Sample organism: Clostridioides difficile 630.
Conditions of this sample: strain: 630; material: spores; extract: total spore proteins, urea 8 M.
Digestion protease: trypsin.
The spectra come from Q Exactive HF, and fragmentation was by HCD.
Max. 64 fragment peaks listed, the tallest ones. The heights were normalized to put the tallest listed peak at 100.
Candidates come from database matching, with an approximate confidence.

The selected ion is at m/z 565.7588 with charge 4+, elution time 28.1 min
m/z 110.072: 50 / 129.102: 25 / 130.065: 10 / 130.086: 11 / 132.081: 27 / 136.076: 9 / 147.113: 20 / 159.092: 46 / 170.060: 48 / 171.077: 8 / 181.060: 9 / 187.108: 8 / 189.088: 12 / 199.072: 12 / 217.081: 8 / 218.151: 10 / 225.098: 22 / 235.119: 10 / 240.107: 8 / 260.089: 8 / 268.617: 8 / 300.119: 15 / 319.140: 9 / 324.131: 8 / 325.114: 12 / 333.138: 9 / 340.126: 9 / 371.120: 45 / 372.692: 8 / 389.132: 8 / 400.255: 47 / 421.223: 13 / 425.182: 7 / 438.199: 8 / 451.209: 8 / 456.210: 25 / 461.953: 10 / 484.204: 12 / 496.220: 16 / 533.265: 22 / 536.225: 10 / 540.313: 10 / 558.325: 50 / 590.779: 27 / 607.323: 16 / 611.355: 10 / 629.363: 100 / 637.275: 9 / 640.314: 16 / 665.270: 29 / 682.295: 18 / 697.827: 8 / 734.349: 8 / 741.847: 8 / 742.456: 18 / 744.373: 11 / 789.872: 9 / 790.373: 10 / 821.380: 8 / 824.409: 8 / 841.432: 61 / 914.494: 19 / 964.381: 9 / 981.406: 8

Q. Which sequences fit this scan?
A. WATHGEPSDVN[+0.9840]SHPHFNQAK, high, 98%

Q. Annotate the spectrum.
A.
| m/z | ion |
|---|---|
| 147.113 | y1 |
| 218.151 | y2 |
| 607.323 | y5 |
| 744.373 | y6 |
| 372.692 | y6++ |
| 841.432 | y7 |
| 421.223 | y7++ |
| 533.265 | y9++ |
| 590.779 | y10++ |
| 640.314 | y11++ |
| 697.827 | y12++ |
| 789.872 | y14++ |
| 682.295 | b6 |
| 981.406 | b9 |
| 129.102 | y1-H2O |
| 130.086 | y1-NH3 |
| 824.409 | y7-NH3 |
| 300.119 | PSD internal |
| 324.131 | HGE internal |
| 340.126 | N[+0.9840]SH internal |
| 110.072 | H immonium |
| 159.092 | W immonium |
| 790.373 | y14++ isotope |